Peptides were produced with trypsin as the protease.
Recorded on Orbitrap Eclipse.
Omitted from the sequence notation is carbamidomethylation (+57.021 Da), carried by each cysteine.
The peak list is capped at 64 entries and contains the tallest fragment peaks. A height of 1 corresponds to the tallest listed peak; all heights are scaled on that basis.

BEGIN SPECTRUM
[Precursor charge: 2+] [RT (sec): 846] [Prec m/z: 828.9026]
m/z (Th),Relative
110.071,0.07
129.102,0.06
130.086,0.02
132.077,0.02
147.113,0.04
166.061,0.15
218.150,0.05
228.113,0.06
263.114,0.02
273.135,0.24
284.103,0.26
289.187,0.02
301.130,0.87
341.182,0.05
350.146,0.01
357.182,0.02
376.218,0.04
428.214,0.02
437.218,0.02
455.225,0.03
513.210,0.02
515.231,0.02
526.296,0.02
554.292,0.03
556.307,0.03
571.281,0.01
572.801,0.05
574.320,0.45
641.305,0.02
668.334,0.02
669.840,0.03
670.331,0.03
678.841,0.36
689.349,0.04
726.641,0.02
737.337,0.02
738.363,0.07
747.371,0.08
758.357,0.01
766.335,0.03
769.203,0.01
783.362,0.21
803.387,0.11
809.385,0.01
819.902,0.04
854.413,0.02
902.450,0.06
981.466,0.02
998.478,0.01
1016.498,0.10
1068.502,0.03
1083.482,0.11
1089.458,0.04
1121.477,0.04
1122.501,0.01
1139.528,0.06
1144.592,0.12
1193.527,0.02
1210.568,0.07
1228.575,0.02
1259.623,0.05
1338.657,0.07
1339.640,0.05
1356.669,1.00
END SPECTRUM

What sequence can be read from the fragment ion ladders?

The neutral mass of the precursor (m/z 828.9026, 2+) is 1655.791 Da.

y ladder, starting at 19.018 for water plus a proton, read from the C-terminus:
y1 147.113: +128.095 = K
y2 218.150: +71.037 = A
y3 289.187: +71.037 = A
y4 376.218: +87.031 = S
y6 574.320: +198.102 = a gap, perhaps P + T
y7 689.349: +115.029 = D
y8 803.387: +114.038 = N
y9 902.450: +99.063 = V
y10 1016.498: +114.048 = N
y11 1144.592: +128.094 = K
y12 1259.623: +115.031 = D
y13 1356.669: +97.046 = P
MH+ exceeds the last y ion by 300.13, corresponding to a gap, perhaps H + Y, or N + W

Series: b; read from: N-terminus; start: a proton (1.007):
b2 301.130: +300.123 = a gap, perhaps H + Y, or N + W
b4 513.210: +212.080 = a gap, perhaps D + P
b5 641.305: +128.095 = K
b7 854.413: +213.108 = a gap, perhaps G + R, or N + V
b9 1083.482: +229.069 = a gap, perhaps D + N

Partial sequence: [300.123]PDKNVND[198.102]SAAK.

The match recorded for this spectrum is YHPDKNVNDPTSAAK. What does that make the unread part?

YH weighs 300.122, for the gap of 300.123.
PT weighs 198.100, for the gap of 198.102.
Whole peptide: calculated 1655.790 Da, measured 1655.791.

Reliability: 0.99
Identified fragments: 110.07: immonium H | 129.10: y1-H2O | 130.09: y1-NH3 | 147.11: y1 | 218.15: y2 | 273.14: a2 | 289.19: y3 | 301.13: b2 | 341.18: int. PDK | 350.15: int. HPD | 376.22: y4 | 428.21: int. PTSAA | 455.23: int. PDKN | 513.21: b4 | 554.29: int. PDKNV | 556.31: y6-H2O | 572.80: y11++ | 574.32: y6 | 641.31: b5 | 668.33: int. PDKNVN | 669.84: y13-H2O++ | 670.33: y13-NH3++ | 678.84: y13++ | 689.35: y7 | 737.34: b6-H2O | 738.36: y14-H2O++ | 747.37: y14++ | 803.39: y8 | 819.90: precursor-H2O++ | 854.41: b7 | 902.45: y9 | 1016.50: y10 | 1083.48: b9 | 1144.59: y11 | 1259.62: y12 | 1338.66: y13-H2O | 1339.64: y13-NH3 | 1356.67: y13